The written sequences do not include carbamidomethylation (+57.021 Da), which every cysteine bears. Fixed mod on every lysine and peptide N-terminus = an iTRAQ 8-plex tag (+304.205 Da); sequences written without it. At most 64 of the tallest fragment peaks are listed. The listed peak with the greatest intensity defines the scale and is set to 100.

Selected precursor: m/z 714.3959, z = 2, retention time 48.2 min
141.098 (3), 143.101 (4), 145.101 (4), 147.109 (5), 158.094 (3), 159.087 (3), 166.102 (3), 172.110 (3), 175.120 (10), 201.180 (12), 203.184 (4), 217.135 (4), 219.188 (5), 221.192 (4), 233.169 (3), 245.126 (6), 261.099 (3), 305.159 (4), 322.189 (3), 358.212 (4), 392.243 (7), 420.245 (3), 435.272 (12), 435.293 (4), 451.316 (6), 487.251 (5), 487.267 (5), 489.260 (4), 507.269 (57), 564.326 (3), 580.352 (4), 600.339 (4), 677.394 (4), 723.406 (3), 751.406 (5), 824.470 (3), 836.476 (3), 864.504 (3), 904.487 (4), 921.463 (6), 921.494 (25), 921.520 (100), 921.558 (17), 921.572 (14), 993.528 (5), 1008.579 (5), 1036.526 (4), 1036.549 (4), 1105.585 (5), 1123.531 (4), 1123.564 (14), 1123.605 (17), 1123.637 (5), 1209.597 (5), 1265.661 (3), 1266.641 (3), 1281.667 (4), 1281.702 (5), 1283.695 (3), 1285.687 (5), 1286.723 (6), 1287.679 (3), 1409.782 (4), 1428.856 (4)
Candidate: SDPFLEIFR, probability 99%
Modified residues: only the fixed ones; Molecular formula: C60[13C]7H102N15[15N]O18; Theoretical neutral mass: 1426.7763 Da; Intensity explained: 47%; Precursor neutral mass: 1426.777 Da; Order taken from the database: L5-E6
Peaks accounted for: 175.120 [y1]; 322.189 [y2]; 435.272 [y3]; 677.394 [y5]; 824.470 [y6]; 921.520 [y7]; 1036.549 [y8]; 392.243 [b1]; 507.269 [b2]; 751.406 [b4]; 993.528 [b6]; 158.094 [y1-NH3]; 305.159 [y2-NH3]; 904.487 [y7-NH3]; 489.260 [b2-H2O]; 358.212 [PFL internal]; 600.339 [PFLEI internal]

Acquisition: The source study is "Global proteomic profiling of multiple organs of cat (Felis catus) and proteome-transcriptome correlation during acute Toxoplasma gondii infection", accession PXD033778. The biological material was derived from Felis catus. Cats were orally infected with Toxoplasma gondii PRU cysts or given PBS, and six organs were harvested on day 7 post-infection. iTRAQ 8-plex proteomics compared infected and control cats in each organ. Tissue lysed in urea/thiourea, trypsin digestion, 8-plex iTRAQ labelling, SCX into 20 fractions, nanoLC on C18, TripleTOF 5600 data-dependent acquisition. Sample details: time: 7 days post-infection. Enzyme used for proteolysis: trypsin. MS/MS acquired on TripleTOF 5600.